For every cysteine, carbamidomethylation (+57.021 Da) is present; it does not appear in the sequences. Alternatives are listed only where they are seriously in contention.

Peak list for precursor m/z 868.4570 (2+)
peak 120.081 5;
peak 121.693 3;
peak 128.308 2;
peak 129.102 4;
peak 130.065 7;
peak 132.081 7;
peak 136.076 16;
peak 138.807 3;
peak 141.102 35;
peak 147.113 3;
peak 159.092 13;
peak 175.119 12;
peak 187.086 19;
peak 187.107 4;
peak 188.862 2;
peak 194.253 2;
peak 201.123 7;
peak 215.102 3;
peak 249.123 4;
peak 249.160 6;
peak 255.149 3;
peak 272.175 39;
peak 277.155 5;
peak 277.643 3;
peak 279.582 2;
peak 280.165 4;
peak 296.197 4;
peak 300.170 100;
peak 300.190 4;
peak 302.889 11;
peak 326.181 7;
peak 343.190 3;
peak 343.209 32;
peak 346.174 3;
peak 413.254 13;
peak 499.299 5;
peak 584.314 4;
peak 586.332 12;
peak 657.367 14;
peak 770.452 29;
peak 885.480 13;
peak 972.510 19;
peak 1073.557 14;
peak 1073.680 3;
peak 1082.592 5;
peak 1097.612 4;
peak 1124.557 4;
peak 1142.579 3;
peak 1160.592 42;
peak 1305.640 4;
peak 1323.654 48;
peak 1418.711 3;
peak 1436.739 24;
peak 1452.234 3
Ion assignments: 175.119 [y1]; 343.209 [y3]; 499.299 [y5]; 586.332 [y6]; 657.367 [y7]; 770.452 [y8]; 885.480 [y9]; 972.510 [y10]; 1073.557 [y11]; 1160.592 [y12]; 1323.654 [y13]; 1436.739 [y14]; 300.170 [b2]; 413.254 [b3]; 326.181 [y3-NH3]; 1142.579 [y12-H2O]; 1305.640 [y13-H2O]; 272.175 [a2]; 249.160 [internal IY-CO]; 277.155 [internal IY]; 136.076 [immonium Y]; 159.092 [immonium W]
Interpretation: LWIYSTSN[+0.9840]LASGVPAR (0.99)
Molecular formula: C79H122N20O24 | Calculated mass: 1734.8941 Da | Bond coverage: 12 of 15 | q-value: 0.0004 | Measured neutral mass: 1734.899 Da | Order not fixed by the main ion series: L1-W2, G12-V13, P14-A15

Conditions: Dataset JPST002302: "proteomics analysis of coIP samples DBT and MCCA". Organism: Mus musculus. Experimental condition: treatment: IgG control pull-down. The peptides result from digestion with trypsin. Acquired on Q Exactive with HCD.